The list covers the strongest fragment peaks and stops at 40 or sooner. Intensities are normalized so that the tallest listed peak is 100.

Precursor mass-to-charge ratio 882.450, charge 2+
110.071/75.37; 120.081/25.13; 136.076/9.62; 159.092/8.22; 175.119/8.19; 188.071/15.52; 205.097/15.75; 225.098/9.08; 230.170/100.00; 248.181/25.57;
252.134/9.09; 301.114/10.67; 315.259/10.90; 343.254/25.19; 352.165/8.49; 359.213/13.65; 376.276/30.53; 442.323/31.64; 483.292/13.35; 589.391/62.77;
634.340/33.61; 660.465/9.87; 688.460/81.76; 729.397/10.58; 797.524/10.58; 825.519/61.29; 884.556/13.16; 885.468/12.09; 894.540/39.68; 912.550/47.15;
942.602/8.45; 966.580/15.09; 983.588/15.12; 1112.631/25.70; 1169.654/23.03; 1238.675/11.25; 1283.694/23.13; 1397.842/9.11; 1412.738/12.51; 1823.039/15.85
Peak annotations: {"y1": 205.097, "y2": 352.165, "b1": 343.254, "b2": 442.323, "b3": 589.391, "b4": 688.460, "b5": 825.519, "b6": 912.550, "b7": 983.588, "b8": 1112.631, "b9": 1169.654, "b10": 1283.694, "b11": 1412.738, "b6-H2O": 894.540, "b7-H2O²⁺": 483.292, "a1": 315.259, "a4": 660.465, "a5": 797.524, "a6": 884.556, "HS internal": 225.098, "EGN internal": 301.114, "immonium H": 110.071, "immonium F": 120.081, "immonium W": 159.092, "tag ion": 230.170}
Possible identities:
1. (+229.16)-LVFVHSAEGNEFW (99%)
Elemental formula: C81[13C]4H119N18[15N]O22
Bonds covered: 12 of 12
Protein match: Calpain-1 catalytic subunit (CAPN1, P07384)
Position in protein: 175-187
Order not fixed by the main ion series: none

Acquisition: Sample origin: Homo sapiens. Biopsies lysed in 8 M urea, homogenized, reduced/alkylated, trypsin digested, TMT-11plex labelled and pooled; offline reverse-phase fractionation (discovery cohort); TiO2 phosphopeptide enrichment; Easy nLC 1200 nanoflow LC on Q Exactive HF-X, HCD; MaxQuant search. Experimental condition: material: esophageal biopsy; multiplexed: Barrett's esophagus, paired adjacent normal and non-Barrett's control biopsies. Proteolysis: trypsin. The data come from Q Exactive HF-X. Where isotope peaks gave a fragment's charge, it was converted to its singly charged m/z.